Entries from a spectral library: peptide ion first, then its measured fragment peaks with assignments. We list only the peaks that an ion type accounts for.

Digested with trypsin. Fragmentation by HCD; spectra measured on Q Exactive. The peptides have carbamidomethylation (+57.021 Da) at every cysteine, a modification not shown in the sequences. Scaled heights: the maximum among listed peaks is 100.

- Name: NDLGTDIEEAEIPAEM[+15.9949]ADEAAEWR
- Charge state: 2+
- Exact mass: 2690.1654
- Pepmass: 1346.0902
1391.589 -> 100 = y12
1327.589 -> 25 = y12-CH4SO
1187.505 -> 17 = b11
1504.670 -> 16 = y13
1300.589 -> 10 = b12
1704.751 -> 9 = y15
1633.715 -> 9 = y14
729.342 -> 8 = b7
1962.849 -> 7 = y17
1169.490 -> 7 = b11-H2O
1283.574 -> 6 = b12-NH3
1833.796 -> 6 = y16
616.256 -> 6 = b6
1058.461 -> 6 = b10
361.198 -> 6 = y2
858.379 -> 6 = b8
1282.581 -> 6 = b12-H2O
987.421 -> 5 = b9
761.358 -> 5 = y6
711.328 -> 4 = b7-H2O
561.278 -> 4 = y4
632.315 -> 4 = y5
1094.459 -> 4 = y9
343.161 -> 4 = b3
1041.439 -> 4 = b10-NH3
490.239 -> 4 = y3
1440.680 -> 3 = y13-CH4SO
712.313 -> 3 = b7-NH3
1040.451 -> 3 = b10-H2O
598.241 -> 3 = b6-H2O
1223.502 -> 3 = y10
841.353 -> 3 = b8-NH3
ID confidence: almost certain

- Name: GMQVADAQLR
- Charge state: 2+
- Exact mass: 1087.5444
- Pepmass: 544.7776
673.363 -> 100 = y6
101.071 -> 80 = immonium Q
772.430 -> 66 = y7
86.097 -> 54 = immonium L/I
317.127 -> 54 = b3
487.298 -> 46 = y4
602.324 -> 43 = y5
441.743 -> 40 = y8-H2O 2+
161.074 -> 39 = a2
189.069 -> 34 = b2
84.045 -> 23 = immonium Q-NH3
900.491 -> 20 = y8
175.119 -> 19 = y1
200.139 -> 12 = int. QV-CO
288.203 -> 11 = y2
883.462 -> 11 = y8-NH3
171.112 -> 9 = int. VA
416.260 -> 8 = y3
228.133 -> 8 = int. QV
104.053 -> 7 = immonium M
260.107 -> 6 = int. MQ
143.118 -> 5 = int. VA-CO
ID confidence: almost certain

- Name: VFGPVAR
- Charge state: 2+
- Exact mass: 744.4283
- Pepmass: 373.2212
499.298 -> 100 = y5
72.081 -> 73 = immonium V
219.149 -> 66 = a2
120.081 -> 63 = immonium F
646.366 -> 21 = y6
221.642 -> 16 = y4 2+
175.119 -> 13 = y1
247.144 -> 13 = b2
442.276 -> 13 = y4
70.066 -> 5 = immonium P
482.272 -> 4 = b5-H2O
323.686 -> 3 = y6 2+
246.155 -> 3 = y2
155.081 -> 3 = int. GP
304.163 -> 2 = b3
345.224 -> 2 = y3
205.097 -> 1 = int. FG
127.086 -> 1 = int. GP-CO
112.087 -> 1 = immonium R-NH3
250.152 -> 1 = y5 2+
ID confidence: almost certain

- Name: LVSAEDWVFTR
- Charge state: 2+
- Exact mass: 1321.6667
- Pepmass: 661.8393
1110.519 -> 100 = y9
185.165 -> 91 = a2
213.159 -> 34 = b2
708.381 -> 21 = y5
952.451 -> 20 = y7
823.408 -> 18 = y6
120.081 -> 17 = immonium F
1023.487 -> 13 = y8
423.234 -> 13 = y3
522.302 -> 10 = y4
159.076 -> 9 = int. SA
175.119 -> 7 = y1
300.191 -> 7 = b3
131.081 -> 7 = int. SA-CO
276.166 -> 5 = y2
282.181 -> 5 = b3-H2O
187.108 -> 3 = int. VS
353.218 -> 3 = b4-H2O
288.116 -> 3 = int. SAE
403.145 -> 3 = int. SAED
1092.516 -> 2 = y9-H2O
652.839 -> 2 = precursor-H2O 2+
ID confidence: almost certain